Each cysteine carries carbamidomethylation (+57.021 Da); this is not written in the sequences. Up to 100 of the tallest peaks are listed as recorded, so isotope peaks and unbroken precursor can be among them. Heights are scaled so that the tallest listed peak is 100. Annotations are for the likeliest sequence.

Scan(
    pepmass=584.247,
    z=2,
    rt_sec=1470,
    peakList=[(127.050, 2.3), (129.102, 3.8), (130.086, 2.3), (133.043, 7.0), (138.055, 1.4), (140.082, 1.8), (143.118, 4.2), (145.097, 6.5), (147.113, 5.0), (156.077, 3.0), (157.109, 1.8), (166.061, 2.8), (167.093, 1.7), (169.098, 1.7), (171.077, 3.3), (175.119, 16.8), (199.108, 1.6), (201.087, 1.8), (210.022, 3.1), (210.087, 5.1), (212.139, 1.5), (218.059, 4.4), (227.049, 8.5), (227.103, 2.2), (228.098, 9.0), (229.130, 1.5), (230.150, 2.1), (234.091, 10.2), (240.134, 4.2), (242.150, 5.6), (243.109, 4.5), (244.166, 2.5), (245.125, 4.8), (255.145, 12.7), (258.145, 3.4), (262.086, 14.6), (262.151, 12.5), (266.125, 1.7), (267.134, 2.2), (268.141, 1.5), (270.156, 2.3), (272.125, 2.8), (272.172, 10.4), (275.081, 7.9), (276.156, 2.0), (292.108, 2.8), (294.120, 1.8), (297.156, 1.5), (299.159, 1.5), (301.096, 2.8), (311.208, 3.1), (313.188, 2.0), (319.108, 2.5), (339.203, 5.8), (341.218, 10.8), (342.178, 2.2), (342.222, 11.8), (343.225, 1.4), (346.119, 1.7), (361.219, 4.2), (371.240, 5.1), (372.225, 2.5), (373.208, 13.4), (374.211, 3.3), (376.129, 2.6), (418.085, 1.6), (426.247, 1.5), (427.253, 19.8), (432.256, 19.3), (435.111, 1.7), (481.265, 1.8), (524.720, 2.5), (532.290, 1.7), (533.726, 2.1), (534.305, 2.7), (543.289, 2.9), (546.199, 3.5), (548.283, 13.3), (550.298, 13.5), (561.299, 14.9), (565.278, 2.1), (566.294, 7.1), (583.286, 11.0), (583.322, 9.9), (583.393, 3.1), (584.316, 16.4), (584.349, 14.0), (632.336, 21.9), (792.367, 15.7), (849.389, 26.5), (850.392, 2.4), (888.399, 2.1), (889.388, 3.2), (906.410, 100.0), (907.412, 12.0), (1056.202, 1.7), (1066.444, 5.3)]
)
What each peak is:
- 133.043: imm(C(cam))
- 157.109: y1-H2O
- 175.119: y1
- 201.087: int AE
- 218.059: int CG
- 234.091: a2
- 240.134: int AVS-H2O
- 245.125: y2-NH3
- 258.145: int AVS
- 262.086: b2
- 262.151: y2
- 272.125: int AEA
- 275.081: int CGG
- 301.096: b3-H2O
- 319.108: b3
- 346.119: int GGCA
- 361.219: y3
- 376.129: b4
- 432.256: y4
- 435.111: int CGGC
- 524.720: y10-H2O²⁺
- 533.726: y10²⁺
- 543.289: y5-H2O
- 561.299: y5
- 632.336: y6
- 792.367: y7
- 849.389: y8
- 850.392: y8 13C
- 888.399: y9-H2O
- 889.388: y9-NH3
- 906.410: y9
- 907.412: y9 13C
- 1066.444: y10
Top hit: TCGGCAEAVSR, 99%
Molecular formula: C43H74N16O18S2; Calculated mass: 1166.4808 Da; Explained intensity: 52%; From protein: Copper transport protein ATOX1 (ATOX1, O00244); Residues: 11-21; Residues whose order the peaks leave open: none

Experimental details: Organism of origin: Homo sapiens. MS2 fragmentation method: HCD.